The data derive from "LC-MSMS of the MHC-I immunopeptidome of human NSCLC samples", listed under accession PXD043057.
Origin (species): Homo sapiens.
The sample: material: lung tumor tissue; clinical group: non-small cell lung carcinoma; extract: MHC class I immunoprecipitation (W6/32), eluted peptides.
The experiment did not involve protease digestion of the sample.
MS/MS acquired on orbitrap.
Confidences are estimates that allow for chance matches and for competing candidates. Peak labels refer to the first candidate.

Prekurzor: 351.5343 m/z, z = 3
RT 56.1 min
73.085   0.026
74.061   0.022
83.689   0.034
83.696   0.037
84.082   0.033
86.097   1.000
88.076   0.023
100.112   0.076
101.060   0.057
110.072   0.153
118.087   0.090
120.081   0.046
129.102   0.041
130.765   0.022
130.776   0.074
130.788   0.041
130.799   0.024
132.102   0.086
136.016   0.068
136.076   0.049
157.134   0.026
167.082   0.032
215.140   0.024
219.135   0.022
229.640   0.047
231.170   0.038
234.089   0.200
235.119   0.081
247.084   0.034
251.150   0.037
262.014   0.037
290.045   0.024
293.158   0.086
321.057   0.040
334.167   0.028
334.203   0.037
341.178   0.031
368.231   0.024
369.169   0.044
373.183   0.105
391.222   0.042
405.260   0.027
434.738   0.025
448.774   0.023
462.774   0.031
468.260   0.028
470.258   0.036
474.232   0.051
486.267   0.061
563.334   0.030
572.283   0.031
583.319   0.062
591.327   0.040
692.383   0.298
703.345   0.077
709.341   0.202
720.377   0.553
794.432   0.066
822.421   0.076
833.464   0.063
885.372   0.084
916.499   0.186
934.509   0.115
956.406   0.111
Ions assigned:
mz,ion
86.10,Imm-L/I
110.07,Imm-H
118.09,y1
136.08,Imm-Y
157.13,a2
231.17,y2
368.23,y3
391.22,y6^2
434.74,y7^2
468.26,b8^2
470.26,y8^2
572.28,b5
794.43,a7
822.42,b7
Hits:
1. LASHYIHIV, 0.99
Formula: C50H77N13O12
Theoretical neutral mass: 1051.5815 Da
Error: -0.4 ppm
Explained intensity: 32%
Backbone bonds with an ion: 7 of 8
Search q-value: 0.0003
From protein: Bifunctional UDP-N-acetylglucosamine 2-epimerase/N-acetylmannosamine kinase (GNE, Q9Y223)
Protein positions: 671-679
Organism: Homo sapiens
Probably mixed in: TRDLPHITV [z=3] - y2 219.14, b3 373.18, b4 486.27, b5 583.32, b6 720.38, b7 833.46, b8 934.51